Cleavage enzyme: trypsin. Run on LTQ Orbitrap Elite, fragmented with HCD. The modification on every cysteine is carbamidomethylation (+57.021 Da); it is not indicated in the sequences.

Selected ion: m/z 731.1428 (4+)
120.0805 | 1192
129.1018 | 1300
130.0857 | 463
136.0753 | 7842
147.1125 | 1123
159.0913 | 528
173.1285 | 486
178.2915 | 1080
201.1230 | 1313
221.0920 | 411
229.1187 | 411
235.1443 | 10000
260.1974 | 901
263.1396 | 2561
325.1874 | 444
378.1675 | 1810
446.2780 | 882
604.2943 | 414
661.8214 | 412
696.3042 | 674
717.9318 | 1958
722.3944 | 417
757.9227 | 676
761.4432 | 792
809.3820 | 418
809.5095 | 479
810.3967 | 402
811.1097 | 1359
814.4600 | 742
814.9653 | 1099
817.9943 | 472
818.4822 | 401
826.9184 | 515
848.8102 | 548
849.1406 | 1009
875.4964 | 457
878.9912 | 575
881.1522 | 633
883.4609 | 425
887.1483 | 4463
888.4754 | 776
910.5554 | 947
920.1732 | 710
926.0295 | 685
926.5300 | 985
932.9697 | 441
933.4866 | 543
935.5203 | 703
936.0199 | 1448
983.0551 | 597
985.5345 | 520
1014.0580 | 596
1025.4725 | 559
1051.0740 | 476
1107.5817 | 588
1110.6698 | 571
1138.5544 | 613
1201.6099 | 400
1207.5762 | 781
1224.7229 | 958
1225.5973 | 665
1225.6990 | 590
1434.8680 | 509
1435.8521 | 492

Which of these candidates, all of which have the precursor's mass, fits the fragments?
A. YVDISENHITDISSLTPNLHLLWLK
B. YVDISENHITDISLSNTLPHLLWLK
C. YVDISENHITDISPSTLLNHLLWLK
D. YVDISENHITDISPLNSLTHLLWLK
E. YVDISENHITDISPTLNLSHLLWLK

YVDISENHITDISPLNSLTHLLWLK, choice D. Matched b and y ions stand at 17 for A, 17 for B, 17 for C, 19 for D and 17 for E.

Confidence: 99%
Explained peaks: 147.1125 = y1, 260.1974 = y2, 446.2780 = y3, 809.5095 = y6, 910.5554 = y7, 1110.6698 = y9, 1224.7229 = y10, 1434.8680 = y12, 717.9318 = y12++, 761.4432 = y13++, 817.9943 = y14++, 875.4964 = y15++, 926.0295 = y16++, 811.1097 = y21+++, 848.8102 = y22+++, 887.1483 = y23+++, 920.1732 = y24+++, 263.1396 = b2, 378.1675 = b3, 129.1018 = y1-H2O, 130.0857 = y1-NH3, 235.1443 = a2, 173.1285 = int(IS-CO), 201.1230 = int(IS), 229.1187 = int(DI), 325.1874 = int(PLN), 136.0753 = imm Y, 159.0913 = imm W, 849.1406 = y22+++ iso1, 926.5300 = y16++ iso1